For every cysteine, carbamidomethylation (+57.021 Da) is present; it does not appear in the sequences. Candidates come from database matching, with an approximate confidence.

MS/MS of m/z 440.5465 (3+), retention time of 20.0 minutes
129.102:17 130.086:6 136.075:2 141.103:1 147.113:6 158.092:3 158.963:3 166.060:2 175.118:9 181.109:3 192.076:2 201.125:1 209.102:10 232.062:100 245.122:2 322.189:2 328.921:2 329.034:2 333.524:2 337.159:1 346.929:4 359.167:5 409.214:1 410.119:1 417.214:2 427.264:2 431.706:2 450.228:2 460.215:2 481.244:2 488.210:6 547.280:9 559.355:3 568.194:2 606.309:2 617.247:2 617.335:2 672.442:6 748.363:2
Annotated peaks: 175.12: y1 +R; 450.23: y4 +STS; 547.28: y5 +P; 481.24: y8++ +EER; 359.17: b3 +RSD; 488.21: b4 +E; 617.25: b5 +E; 158.09: y1-NH3; 245.12: y2-NH3; 460.22: a4
Match: RSDEERPSTSR (prob. 0.99)
Molecular formula: C50H86N20O22
Calculated monoisotopic mass: 1318.6226 Da
Explained intensity: 18%
Bonds covered: 6 of 10
Stretches of unproven order: R1-D3, S8-S10

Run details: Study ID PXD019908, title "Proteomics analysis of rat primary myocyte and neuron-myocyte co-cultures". The sample under study is from Rattus norvegicus. Enzyme: trypsin. MS/MS acquired on Q Exactive.